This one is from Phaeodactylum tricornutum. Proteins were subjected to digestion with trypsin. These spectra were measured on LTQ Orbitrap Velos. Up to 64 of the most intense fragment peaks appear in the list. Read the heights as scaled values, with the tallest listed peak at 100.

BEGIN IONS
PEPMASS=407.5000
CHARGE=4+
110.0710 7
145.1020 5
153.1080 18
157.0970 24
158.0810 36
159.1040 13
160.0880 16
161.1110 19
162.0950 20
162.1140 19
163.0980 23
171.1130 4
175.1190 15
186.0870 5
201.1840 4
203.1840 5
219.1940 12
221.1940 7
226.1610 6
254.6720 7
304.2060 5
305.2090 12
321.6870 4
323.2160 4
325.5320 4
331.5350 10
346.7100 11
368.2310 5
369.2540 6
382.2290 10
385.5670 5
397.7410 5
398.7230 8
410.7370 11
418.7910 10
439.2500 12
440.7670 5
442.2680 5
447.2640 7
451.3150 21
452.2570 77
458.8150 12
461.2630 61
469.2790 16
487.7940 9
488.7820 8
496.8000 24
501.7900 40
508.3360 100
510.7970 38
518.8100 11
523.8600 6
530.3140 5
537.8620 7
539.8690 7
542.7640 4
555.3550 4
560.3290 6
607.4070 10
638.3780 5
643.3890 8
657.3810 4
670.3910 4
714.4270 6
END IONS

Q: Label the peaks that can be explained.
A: 451.32 is y1; 226.16 is y1^2; 508.34 is y2; 254.67 is y2^2; 607.41 is y3; 304.21 is y3^2; 442.27 is b1; 555.36 is b2; 346.71 is b3^2; 382.23 is b4^2; 410.74 is b5^2; 461.26 is b6^2; 510.80 is b7^2; 560.33 is b8^2; 452.26 is b6-18^2; 501.79 is b7-18^2; 157.10 is internal-VG; 110.07 is immonium H; 305.21 is whole tag

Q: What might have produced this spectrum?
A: [+304.2054]-HIHAGTVVGK[+304.2054]
How sure: 0.99

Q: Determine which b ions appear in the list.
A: b1, b2, b3, b4, b5, b6, b7 and b8.

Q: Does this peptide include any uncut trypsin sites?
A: Zero.

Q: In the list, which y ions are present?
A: y1, y2 and y3.